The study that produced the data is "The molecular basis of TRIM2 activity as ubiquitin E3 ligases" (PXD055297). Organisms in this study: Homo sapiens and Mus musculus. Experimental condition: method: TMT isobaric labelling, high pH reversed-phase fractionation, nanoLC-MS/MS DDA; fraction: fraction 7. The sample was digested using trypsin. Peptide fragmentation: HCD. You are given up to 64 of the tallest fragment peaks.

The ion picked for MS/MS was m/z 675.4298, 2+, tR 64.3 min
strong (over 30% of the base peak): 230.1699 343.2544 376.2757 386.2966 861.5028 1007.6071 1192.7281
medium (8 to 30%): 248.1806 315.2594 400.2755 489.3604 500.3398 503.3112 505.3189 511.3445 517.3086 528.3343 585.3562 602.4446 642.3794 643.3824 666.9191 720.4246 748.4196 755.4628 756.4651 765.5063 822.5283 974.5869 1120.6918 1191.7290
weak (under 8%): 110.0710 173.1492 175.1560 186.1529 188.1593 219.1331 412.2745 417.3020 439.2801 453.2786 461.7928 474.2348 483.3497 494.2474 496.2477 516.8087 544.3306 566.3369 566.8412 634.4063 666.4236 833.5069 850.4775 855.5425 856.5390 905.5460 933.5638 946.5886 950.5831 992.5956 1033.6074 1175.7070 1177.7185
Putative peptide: (tmt)-IGQGYLIK(tmt) 0.99
Modified residues: a TMT 6/10/11-plex tag on the N-terminus and a TMT 6/10/11-plex tag on K8
Formula: C58[13C]8H110N12[15N]2O15
Monoisotopic mass: 1348.8484 Da
Explained intensity: 61%
Fragment ions:
230.1699 → intact tag
315.2594 → a1
343.2544 → b1
376.2757 → y1
400.2755 → b2
489.3604 → y2
500.3398 → a3
528.3343 → b3
585.3562 → b4
602.4446 → y3
666.4236 → prec-H2O^2
666.9191 → prec-NH3^2
720.4246 → a5
748.4196 → b5
765.5063 → y4
822.5283 → y5
833.5069 → a6
861.5028 → b6
933.5638 → y6-NH3
946.5886 → a7
950.5831 → y6
974.5869 → b7
1007.6071 → y7